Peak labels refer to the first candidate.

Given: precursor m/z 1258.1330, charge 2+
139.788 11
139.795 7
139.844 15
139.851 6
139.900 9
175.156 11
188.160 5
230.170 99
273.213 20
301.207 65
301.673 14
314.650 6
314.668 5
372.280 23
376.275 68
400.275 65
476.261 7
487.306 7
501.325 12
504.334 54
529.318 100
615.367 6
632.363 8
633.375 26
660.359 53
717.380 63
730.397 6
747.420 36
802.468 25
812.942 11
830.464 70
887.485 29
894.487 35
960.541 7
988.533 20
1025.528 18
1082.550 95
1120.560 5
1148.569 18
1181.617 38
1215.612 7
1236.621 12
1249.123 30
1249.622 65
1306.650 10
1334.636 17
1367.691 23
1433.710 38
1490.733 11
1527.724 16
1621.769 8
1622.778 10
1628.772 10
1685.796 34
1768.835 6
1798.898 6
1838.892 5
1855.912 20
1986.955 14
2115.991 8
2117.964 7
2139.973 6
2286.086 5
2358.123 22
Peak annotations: {"529.318": "b3", "230.170": "intact tag", "1082.550": "y7", "830.464": "b6", "376.275": "y1", "301.207": "b1", "1249.622": "precursor-NH3++", "400.275": "b2", "717.380": "b5", "504.334": "y2", "660.359": "b4", "1433.710": "b11", "1181.617": "y8", "747.420": "y4", "894.487": "y5", "1685.796": "y12", "1249.123": "precursor-H2O++", "887.485": "b7", "633.375": "y3", "802.468": "a6", "372.280": "a2", "1367.691": "y9", "273.213": "a1", "1855.912": "y14", "988.533": "b8", "1025.528": "y6", "1148.569": "b9", "1334.636": "b10", "1527.724": "y10", "1986.955": "y15", "501.325": "a3", "1490.733": "b12", "1306.650": "a10", "1628.772": "y11", "1622.778": "b13 M+1", "632.363": "a4", "2115.991": "y16", "1621.769": "b13", "487.306": "y2-NH3", "960.541": "a8", "730.397": "y4-NH3", "1768.835": "b14", "615.367": "y3-H2O", "2139.973": "b17"}
Candidate sequences:
1. (tmt)-AVEMGLGTC(cam)WVGMFNEQK(tmt), 0.99
Modifications: a TMT 6/10/11-plex tag on the N-terminus, carbamidomethylation on C9 and a TMT 6/10/11-plex tag on K18; Calculated mass: 2514.2475 Da; Intensity explained: 89%; Backbone bonds with an ion: 17 of 17; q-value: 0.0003; Source protein: Nitroreductase domain-containing protein (DQK91_16410, A0A6P1ZDI9); Taxon: Oceanidesulfovibrio marinus; Order not fixed by the main ion series: none

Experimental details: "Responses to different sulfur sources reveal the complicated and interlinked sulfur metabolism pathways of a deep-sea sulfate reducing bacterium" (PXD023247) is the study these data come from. The sample derives from Oceanidesulfovibrio marinus. Conditions of this sample: run type: fraction series; strain: CS1; material: cells. Proteolysis: trypsin. Instrument: Q Exactive Plus (fragmentation by HCD).